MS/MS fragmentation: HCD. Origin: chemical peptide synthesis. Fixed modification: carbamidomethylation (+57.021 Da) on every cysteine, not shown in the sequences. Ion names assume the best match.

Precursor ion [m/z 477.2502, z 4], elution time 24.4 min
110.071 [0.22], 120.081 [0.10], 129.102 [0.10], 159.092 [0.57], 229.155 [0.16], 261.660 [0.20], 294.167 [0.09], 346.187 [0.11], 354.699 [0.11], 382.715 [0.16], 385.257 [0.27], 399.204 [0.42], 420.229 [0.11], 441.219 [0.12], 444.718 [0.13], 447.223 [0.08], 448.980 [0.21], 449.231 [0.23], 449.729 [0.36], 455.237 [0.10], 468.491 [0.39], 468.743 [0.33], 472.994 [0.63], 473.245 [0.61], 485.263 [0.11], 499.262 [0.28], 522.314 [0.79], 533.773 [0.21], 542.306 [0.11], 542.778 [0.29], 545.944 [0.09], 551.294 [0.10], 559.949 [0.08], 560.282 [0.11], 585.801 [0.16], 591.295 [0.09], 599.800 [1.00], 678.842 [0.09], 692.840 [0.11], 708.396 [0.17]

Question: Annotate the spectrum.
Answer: 229.155: y2 +PL; 385.257: y3 +R; 522.314: y4 +H; 261.660: y4^2; 708.396: y5 +W; 354.699: y5^2; 455.237: y7^2 +SN; 545.944: y14^3; 399.204: b8^2; 449.729: b9^2 +T; 499.262: b10^2 +V; 542.778: b11^2 +S; 599.800: b12^2 +N; 692.840: b13^2 +W; 559.949: b15^3 +HR; 346.187: y5-17^2; 441.219: b9-17^2; 533.773: b11-18^2; 472.994: precursor-17^4; 294.167: int(HR); 110.071: imm H; 159.092: imm W; 473.245: precursor-17^4 M+1; 560.282: b15^3 M+1

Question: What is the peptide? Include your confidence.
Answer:
#1 GGRPRGTDTVSNWHRPL 0.99

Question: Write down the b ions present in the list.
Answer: b8, b9, b10, b11, b12, b13 and b15.